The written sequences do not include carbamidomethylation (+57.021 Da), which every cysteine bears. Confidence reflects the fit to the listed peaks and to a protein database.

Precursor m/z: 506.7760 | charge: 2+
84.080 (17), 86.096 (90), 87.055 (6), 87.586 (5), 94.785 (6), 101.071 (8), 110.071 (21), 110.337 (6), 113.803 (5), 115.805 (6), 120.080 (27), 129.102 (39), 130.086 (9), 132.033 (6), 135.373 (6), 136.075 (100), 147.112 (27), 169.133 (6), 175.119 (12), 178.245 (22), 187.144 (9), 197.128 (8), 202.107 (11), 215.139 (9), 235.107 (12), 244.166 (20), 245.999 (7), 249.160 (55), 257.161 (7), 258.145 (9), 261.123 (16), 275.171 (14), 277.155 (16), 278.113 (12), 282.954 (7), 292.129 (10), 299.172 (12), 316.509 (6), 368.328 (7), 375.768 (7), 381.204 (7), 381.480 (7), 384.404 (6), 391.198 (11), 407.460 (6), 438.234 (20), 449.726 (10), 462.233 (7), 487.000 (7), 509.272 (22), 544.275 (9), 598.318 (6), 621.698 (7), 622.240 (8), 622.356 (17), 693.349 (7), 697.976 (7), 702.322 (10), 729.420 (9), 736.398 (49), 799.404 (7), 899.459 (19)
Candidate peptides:
#1 LYNLAYQK 50%
#2 LYNIAYQK 50%
I/L variants: identical fragment masses.
Neutral mass: 1011.537 Da
Fragment ions for the leading candidate: 84.08 = imm. K-NH3 | 86.10 = imm. L/I | 87.06 = imm. N | 101.07 = imm. Q | 129.10 = y1-H2O | 130.09 = y1-NH3 | 136.08 = imm. Y | 147.11 = y1 | 235.11 = int(AY) | 249.16 = a2 | 257.16 = y2-H2O | 258.15 = y2-NH3 | 275.17 = y2 | 277.16 = b2 | 278.11 = int(YN) | 292.13 = int(YQ) | 299.17 = int(NLA) | 391.20 = b3 | 438.23 = y3 | 462.23 = int(YNLA) | 509.27 = y4 | 622.36 = y5 | 736.40 = y6 | 899.46 = y7

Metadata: The specimen is from Prevotella intermedia ATCC 25611 = DSM 20706. Sample details: strain: ATCC 25611. Digestion of the proteins employed trypsin. Spectra from Orbitrap Fusion Lumos.